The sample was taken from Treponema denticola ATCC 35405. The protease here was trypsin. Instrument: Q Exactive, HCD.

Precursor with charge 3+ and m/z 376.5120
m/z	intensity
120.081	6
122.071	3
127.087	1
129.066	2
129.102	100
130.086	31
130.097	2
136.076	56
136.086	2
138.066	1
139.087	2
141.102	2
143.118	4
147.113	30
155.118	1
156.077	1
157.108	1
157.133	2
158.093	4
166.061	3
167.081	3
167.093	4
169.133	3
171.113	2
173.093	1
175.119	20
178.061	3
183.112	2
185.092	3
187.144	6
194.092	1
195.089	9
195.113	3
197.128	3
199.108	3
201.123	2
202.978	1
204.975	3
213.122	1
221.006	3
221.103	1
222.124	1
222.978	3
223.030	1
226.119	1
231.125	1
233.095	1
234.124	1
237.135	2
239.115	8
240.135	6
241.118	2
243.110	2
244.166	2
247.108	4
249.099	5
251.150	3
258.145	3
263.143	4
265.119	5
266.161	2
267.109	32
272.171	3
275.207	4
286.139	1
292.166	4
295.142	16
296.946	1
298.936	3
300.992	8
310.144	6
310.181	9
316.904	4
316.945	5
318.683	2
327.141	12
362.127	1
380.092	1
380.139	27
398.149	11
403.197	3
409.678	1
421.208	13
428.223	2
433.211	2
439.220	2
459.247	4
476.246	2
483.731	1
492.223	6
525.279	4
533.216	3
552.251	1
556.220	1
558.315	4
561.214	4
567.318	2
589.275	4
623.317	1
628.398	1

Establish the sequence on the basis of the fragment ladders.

Precursor m/z 376.5120, charge 3+, neutral mass 1126.514 Da.

y ladder, starting at 19.018 for water plus a proton, read from the C-terminus:
y1 147.113: +128.095 = K
y2 310.181: +163.068 = Y
y3 439.220: +129.039 = E
y4 567.318: +128.098 = K
Spacing between the final y ion and MH+: 560.20 = unidentified residues

Here is the b series, read from the N-terminus and starting from a proton (1.007):
b2 267.109: +266.102 = tentatively E + H, order unknown
b3 398.149: +131.040 = M
b4 561.214: +163.065 = Y

Putting the steps together: [266.102]MYKEYK. This is not a full sequence.

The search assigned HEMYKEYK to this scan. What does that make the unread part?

- HE: calculated 266.102, observed 266.102
The whole peptide comes to 1126.512 Da, against 1126.514 measured.

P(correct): 99%
What each peak is:
y1-H2O	129.102
y1-NH3	130.086
imm(Y)	136.076
y1	147.113
a2	239.115
b2-H2O	249.099
b2	267.109
y2-H2O	292.166
y2	310.181
b3-H2O	380.139
b3	398.149
b6(2+)	409.678
y3-H2O	421.208
y3	439.220
a4	533.216
EMYK internal	552.251
b4	561.214
y4	567.318